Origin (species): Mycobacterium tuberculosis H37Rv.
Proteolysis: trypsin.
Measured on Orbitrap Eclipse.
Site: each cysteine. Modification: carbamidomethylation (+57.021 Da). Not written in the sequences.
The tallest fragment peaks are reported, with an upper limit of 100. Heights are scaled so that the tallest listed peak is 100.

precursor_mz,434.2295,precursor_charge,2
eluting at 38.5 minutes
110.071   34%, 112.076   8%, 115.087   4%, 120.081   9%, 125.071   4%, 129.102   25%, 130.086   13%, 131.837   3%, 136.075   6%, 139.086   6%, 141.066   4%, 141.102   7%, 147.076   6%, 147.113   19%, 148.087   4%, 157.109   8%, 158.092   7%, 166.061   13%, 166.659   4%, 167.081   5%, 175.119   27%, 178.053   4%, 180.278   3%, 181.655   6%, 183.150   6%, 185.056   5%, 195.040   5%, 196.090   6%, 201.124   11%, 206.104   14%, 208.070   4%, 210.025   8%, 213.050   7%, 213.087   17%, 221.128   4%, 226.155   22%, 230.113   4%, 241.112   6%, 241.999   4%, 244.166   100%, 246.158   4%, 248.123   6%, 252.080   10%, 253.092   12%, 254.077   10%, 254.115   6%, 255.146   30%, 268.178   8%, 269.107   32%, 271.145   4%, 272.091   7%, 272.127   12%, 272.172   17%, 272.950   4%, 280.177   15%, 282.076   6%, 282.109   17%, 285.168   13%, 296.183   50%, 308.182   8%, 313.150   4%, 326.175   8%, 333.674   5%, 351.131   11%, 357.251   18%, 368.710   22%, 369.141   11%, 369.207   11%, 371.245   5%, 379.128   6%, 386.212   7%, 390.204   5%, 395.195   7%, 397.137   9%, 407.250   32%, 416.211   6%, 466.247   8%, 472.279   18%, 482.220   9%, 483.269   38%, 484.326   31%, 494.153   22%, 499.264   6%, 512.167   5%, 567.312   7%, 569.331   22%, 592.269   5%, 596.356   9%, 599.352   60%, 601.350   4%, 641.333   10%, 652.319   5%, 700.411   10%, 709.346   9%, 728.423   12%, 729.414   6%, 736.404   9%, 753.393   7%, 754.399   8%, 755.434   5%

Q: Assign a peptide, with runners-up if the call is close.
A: MHDIVPR [near certain, 99%]

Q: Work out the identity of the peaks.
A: 110.071: imm. H | 157.109: y1-H2O | 158.092: y1-NH3 | 175.119: y1 | 241.112: a2 | 255.146: y2-NH3 | 269.107: b2 | 272.172: y2 | 368.710: y6++ | 371.245: y3 | 484.326: y4 | 599.352: y5 | 736.404: y6

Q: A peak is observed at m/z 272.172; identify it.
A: For m/z 272.172, the assignment is y2: the last 2 residues (PR), charge 1+.

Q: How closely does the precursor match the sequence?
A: The calculated value is m/z 434.2289, and the resulting error is +1.4 ppm.

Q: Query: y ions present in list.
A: y1, y2, y3, y4, y5 and y6.

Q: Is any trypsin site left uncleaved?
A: No missed sites.